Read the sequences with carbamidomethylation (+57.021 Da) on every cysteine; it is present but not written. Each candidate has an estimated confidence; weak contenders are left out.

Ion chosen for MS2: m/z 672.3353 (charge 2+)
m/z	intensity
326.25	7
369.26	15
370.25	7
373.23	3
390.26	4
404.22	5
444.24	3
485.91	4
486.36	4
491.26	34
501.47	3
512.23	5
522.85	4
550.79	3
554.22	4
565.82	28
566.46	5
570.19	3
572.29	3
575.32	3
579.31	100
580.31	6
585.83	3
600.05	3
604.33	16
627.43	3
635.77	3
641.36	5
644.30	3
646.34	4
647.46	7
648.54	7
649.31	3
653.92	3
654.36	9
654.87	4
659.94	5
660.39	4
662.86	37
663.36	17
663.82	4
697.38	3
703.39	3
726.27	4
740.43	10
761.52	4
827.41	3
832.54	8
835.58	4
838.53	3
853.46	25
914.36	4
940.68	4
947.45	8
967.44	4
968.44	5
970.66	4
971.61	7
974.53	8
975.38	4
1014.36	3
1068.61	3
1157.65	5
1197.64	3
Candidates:
1. DAPLDEVLSQEK (0.99)
Modified residues: none
Molecular formula: C57H94N14O23
Matched intensity: 54%
Cleavages seen: 9 of 11
Protein match: SPRY domain-containing protein (AB1Y20_007612, A0AB34IVQ7)
Residues: 75-86
Order not fixed by the main ion series: D1-A2, P3-L4
Labelled peaks:
m/z 369.26: a4
m/z 404.22: y3
m/z 491.26: y4
m/z 512.23: b5
m/z 579.31: y10^2
m/z 604.33: y5
m/z 641.36: b6
m/z 662.86: precursor-H2O^2
m/z 703.39: y6
m/z 740.43: b7
m/z 832.54: y7
m/z 853.46: b8
m/z 947.45: y8
m/z 1068.61: b10
m/z 1157.65: y10
m/z 1197.64: b11

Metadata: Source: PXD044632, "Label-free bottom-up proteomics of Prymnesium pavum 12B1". The sample under study is from Prymnesium parvum. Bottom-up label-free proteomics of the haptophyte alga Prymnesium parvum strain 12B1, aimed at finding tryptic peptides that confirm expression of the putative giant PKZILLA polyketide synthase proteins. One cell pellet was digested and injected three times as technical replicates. Sample conditions: strain: 12B1; material: lyophilized cell pellet; extract: tryptic peptides (urea/SDS lysate). The peptides come from proteins digested with trypsin. The spectra come from Orbitrap Fusion, and fragmentation was by CID. Fragment m/z values are accurate only to about 0.5.